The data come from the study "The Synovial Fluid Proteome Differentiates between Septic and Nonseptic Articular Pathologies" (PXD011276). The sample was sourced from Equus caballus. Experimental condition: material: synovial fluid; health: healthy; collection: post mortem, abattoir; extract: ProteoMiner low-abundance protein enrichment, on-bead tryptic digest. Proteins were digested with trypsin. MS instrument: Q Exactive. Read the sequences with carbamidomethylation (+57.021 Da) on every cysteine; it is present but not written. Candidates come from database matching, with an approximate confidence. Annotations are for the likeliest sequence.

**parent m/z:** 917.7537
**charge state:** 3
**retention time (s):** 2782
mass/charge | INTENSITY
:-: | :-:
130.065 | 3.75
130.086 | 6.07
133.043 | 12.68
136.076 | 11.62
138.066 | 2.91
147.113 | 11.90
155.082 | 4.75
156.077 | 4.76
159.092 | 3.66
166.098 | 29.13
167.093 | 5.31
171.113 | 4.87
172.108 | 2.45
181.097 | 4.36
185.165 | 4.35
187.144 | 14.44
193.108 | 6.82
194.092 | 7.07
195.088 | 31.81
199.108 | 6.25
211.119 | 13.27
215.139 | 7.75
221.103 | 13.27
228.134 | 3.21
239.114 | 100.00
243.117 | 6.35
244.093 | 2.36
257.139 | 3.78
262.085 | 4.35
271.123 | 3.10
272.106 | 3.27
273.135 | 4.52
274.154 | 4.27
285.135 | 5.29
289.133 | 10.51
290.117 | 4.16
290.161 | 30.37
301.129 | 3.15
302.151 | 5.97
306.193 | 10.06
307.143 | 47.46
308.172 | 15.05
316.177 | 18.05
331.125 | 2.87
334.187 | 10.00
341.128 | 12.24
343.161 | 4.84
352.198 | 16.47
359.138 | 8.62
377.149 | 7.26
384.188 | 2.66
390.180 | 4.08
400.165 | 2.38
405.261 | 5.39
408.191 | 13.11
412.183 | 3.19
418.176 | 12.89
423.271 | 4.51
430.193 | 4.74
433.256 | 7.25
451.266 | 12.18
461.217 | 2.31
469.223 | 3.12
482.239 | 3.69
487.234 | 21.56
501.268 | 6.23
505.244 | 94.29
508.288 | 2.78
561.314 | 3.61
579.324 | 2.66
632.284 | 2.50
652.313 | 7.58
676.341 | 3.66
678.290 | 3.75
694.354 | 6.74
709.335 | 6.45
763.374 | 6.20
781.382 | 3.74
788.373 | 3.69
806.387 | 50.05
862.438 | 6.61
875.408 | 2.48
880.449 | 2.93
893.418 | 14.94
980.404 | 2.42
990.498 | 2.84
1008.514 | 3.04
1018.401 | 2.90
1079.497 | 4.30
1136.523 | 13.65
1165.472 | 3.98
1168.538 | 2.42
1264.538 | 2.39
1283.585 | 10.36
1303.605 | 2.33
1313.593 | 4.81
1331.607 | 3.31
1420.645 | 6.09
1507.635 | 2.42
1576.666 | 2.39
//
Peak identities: y1 +K = 147.113, y2 +C = 307.143, y3 +T = 408.191, y4 +P = 505.244, y5 +F = 652.313, y6 +G = 709.335, y7 +P = 806.387, y8 +S = 893.418, y9 +W = 1079.497, y10 +G = 1136.523, y11 +F = 1283.585, y12 +H = 1420.645, b2 +HT = 239.114, b3 +I = 352.198, b4 +V = 451.266, b5 +G = 508.288, b6 +A = 579.324, b7 +D = 694.354, b8 +S = 781.382, b9 +V = 880.449, b10 +Q = 1008.514, b11 +C = 1168.538, b12 +Y = 1331.607, y1-17 = 130.086, y2-18 = 289.133, y2-17 = 290.117, y3-18 = 390.180, y4-18 = 487.234, y7-18 = 788.373, y8-18 = 875.408, b2-18 = 221.103, b3-18 = 334.187, b4-18 = 433.256, b6-18 = 561.314, b7-18 = 676.341, b8-18 = 763.374, b9-18 = 862.438, b10-18 = 990.498, b12-18 = 1313.593, a2 = 211.119, a4 = 423.271, a12 = 1303.605, internal PG = 155.082, internal PT-28 = 171.113, internal PT-18 = 181.097, internal TI-28 = 187.144, internal PT = 199.108, internal TI = 215.139, internal VQ = 228.134, internal GAD = 244.093, internal HF-28 = 257.139, internal TC = 262.085, internal YH-28 = 273.135, internal HF = 285.135, internal YH = 301.129, internal PGF = 302.151, internal GADS = 331.125, internal PTC-18 = 341.128, internal VGAD = 343.161, internal PTC = 359.138, internal DSVQ = 430.193, imm. C(cam) = 133.043, imm. Y = 136.076, imm. W = 159.092
Ranked matches:
#1 HTIVGADSVQCYHFGWSPGFPTCK (prob. 0.99)
Modified residues: only the fixed ones
Explained intensity: 73%
Backbone bonds with an ion: 22 of 23
Organism: Equus caballus